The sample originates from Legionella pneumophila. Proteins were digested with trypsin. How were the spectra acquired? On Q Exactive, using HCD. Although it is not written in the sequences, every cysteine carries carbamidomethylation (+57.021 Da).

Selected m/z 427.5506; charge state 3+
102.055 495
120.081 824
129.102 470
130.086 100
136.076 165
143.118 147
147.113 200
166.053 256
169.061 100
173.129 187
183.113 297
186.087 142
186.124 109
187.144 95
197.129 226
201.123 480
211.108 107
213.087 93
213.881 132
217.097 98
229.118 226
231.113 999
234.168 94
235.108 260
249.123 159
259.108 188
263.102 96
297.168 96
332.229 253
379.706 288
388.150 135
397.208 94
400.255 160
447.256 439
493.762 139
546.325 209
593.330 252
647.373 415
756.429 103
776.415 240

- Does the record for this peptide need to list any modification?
  Modifications to report: none.

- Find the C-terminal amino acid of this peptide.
  Lysine (K)

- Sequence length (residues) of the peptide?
  The peptide has 11 residues.

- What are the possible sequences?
  EFEVETVDGKK
P(correct): 99%

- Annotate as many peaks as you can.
  y1+ 147.113, y3+ 332.229, y4+ 447.256, y5+ 546.325, y6+ 647.373, y7+ 776.415, y1-H2O+ 129.102, y1-NH3+ 130.086, y7-H2O++ 379.706, y9-H2O++ 493.762, b2-H2O+ 259.108, b3-H2O+ 388.150, a1+ 102.055, a2+ 249.123, int. TV-CO 173.129, int. TV-H2O 183.113, int. GK 186.124, int. TV 201.123, int. EV-H2O 211.108, int. EV 229.118, immonium F 120.081

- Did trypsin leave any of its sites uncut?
  1, located after K10.